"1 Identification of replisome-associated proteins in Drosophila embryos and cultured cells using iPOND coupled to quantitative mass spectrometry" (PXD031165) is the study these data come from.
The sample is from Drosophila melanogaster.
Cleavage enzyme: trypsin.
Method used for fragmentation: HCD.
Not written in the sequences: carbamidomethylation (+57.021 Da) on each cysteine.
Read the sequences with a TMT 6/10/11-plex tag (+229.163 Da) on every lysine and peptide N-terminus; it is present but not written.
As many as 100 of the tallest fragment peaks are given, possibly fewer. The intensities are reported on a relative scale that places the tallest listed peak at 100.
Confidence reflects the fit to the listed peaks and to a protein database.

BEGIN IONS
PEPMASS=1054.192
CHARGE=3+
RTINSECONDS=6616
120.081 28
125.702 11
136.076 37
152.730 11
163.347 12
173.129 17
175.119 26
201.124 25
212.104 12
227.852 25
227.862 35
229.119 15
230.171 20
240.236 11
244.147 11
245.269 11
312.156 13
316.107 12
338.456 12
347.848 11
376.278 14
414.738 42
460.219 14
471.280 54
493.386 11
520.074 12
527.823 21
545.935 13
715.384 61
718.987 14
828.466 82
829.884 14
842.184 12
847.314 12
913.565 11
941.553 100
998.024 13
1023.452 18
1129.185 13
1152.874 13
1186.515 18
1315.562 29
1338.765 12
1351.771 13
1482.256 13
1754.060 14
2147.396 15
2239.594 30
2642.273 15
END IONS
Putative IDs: {"DQLELLLVESIADIEYSNFTNSM(+15.99)DR": 0.60}
Measured neutral mass: 3159.554 Da
Peak annotations: 941.55 is b6 | 828.47 is b5 | 715.38 is b4 | 136.08 is imm Y | 1315.56 is y11-CH4SO | 120.08 is imm F | 175.12 is y1 | 230.17 is cleaved tag | 1023.45 is y9-CH4SO | 1186.52 is y10-CH4SO | 460.22 is y4-CH4SO | 1351.77 is b10-H2O